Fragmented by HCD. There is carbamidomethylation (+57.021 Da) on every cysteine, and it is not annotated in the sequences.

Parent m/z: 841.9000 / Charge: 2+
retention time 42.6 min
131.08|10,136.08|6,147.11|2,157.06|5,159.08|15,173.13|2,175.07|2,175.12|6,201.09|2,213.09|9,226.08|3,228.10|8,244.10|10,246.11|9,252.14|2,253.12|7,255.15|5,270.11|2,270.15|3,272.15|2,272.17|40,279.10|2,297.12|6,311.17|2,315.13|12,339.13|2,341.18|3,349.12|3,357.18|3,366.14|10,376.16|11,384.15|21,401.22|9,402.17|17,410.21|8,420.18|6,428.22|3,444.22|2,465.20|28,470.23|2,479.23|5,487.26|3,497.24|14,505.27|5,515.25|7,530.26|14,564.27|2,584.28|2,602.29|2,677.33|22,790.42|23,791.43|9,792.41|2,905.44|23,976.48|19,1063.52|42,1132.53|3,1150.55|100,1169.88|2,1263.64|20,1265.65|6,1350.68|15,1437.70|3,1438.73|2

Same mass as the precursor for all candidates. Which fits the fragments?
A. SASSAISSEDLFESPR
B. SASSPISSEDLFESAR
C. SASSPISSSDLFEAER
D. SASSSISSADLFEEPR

D - SASSSISSADLFEEPR.

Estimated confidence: secure, 99%
Peak labels: 131.08 a2 | 157.06 internal SS-H2O | 159.08 b2 | 175.07 internal SS | 175.12 y1 | 228.10 b3-H2O | 246.11 b3 | 255.15 y2-NH3 | 272.17 y2 | 315.13 b4-H2O | 401.22 y3 | 402.17 b5-H2O | 420.18 b5 | 515.25 b6-H2O | 530.26 y4 | 602.29 b7-H2O | 677.33 y5 | 790.42 y6 | 905.44 y7 | 976.48 y8 | 1063.52 y9 | 1132.53 y10-H2O | 1150.55 y10 | 1263.64 y11 | 1350.68 y12 | 1437.70 y13